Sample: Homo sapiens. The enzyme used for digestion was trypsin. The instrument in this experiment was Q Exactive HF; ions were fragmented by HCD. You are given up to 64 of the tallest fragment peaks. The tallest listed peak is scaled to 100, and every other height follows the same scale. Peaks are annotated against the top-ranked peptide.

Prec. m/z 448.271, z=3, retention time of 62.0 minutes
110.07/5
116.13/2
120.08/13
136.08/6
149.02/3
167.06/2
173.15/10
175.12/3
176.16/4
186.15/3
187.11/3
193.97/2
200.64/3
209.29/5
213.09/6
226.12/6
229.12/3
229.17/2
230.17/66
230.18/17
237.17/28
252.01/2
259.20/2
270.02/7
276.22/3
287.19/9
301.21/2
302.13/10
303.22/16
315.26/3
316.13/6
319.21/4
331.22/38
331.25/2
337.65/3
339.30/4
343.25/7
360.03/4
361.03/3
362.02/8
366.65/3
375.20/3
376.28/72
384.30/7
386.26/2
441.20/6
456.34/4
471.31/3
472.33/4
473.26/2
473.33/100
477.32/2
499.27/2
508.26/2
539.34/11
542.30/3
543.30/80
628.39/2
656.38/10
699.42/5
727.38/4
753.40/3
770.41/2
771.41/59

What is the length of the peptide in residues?
8 residues in total.

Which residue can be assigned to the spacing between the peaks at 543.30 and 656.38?
The interval measures 113.08 and matches leucine or isoleucine (L/I), residue mass 113.08.

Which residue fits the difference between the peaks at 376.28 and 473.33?
Difference 97.05, in line with proline (P) (residue mass 97.05).

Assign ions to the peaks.
* 473.33 = y2
* 543.30 = b3
* 376.28 = y1
* 230.17 = whole tag
* 771.41 = b5
* 331.22 = b1
* 237.17 = y2++
* 303.22 = a1
* 656.38 = b4
* 213.09 = int(PD)
* 441.20 = int(PDID)
* 229.12 = int(DI)
* 753.40 = b5-H2O
* 628.39 = a4

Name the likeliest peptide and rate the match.
(+229.16)-TPDIDVPK(+229.16) [very strong]

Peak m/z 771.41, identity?
The m/z 771.41 peak is b5, meaning the first 5 residues (TPDID), charge 1+.

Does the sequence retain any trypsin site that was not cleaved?
No, none.

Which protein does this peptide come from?
WD repeat-containing protein 44 (WDR44, Q5JSH3), residues 271 to 278.